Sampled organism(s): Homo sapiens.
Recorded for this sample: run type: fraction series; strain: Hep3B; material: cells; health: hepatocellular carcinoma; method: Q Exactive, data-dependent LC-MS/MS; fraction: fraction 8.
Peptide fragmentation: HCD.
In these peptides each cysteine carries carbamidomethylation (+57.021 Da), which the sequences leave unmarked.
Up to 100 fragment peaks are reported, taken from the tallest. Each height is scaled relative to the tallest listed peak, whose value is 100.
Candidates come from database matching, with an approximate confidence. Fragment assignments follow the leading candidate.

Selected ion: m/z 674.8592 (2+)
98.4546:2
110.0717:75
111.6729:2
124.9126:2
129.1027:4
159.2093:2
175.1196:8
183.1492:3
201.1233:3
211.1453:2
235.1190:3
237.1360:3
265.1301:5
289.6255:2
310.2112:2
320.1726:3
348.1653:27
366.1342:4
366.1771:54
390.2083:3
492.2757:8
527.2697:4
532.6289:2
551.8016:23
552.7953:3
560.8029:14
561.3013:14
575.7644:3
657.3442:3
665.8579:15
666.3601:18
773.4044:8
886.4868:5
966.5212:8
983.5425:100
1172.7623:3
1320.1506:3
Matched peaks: [(983.5425, "y_8"), (110.0717, "H immonium"), (366.1771, "b_3"), (348.1653, "b_3-H2O"), (551.8016, "y_9-H2O++"), (666.3601, "prec-H2O++ isotope"), (665.8579, "prec-H2O++"), (561.3013, "y_9++ isotope"), (560.8029, "y_9++"), (773.4044, "y_6"), (966.5212, "y_8-NH3"), (492.2757, "y_8++"), (175.1196, "y_1"), (886.4868, "y_7"), (527.2697, "y_4"), (183.1492, "PL-CO internal"), (390.2083, "y_3"), (237.1360, "VH internal"), (235.1190, "HP internal"), (201.1233, "a_2"), (310.2112, "PLV internal"), (211.1453, "PL internal")]
Putative IDs:
- EVHPLVFHTNR (prob. 0.99)
Formula: C61H93N19O16; Theoretical neutral mass: 1347.7048 Da; Precursor mass error: -0.7 ppm; Explained intensity: 90%; Bond coverage: 7 of 10; Protein match: GTP-binding nuclear protein Ran (RAN, P62826); Position in protein: 46-56; Organism: Homo sapiens; Measured neutral mass: 1347.704 Da; Order not shown by the fragments: E1-V2, V6-F7, T9-N10